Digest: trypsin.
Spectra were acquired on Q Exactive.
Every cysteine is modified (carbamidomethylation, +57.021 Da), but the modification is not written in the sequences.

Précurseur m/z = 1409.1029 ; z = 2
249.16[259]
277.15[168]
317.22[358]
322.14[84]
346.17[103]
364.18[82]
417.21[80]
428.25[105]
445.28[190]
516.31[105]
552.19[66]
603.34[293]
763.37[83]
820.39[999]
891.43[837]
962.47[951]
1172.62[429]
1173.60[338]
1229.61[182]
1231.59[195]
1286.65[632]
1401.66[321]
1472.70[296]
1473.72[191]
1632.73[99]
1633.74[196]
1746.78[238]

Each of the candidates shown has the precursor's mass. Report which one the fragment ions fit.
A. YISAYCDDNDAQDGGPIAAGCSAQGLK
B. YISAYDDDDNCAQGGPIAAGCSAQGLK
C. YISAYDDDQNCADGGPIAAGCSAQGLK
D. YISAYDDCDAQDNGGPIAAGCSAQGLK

Choice C (YISAYDDDQNCADGGPIAAGCSAQGLK).

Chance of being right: 0.99
Fragment annotation: 249.16 -> a2, 277.15 -> b2, 317.22 -> y3, 322.14 -> int. SAY, 346.17 -> b3-H2O, 364.18 -> b3, 417.21 -> b4-H2O, 428.25 -> y4-NH3, 445.28 -> y4, 516.31 -> y5, 603.34 -> y6, 763.37 -> y7, 820.39 -> y8, 891.43 -> y9, 962.47 -> y10, 1172.62 -> y12, 1229.61 -> y13, 1286.65 -> y14, 1401.66 -> y15, 1472.70 -> y16, 1632.73 -> y17, 1746.78 -> y18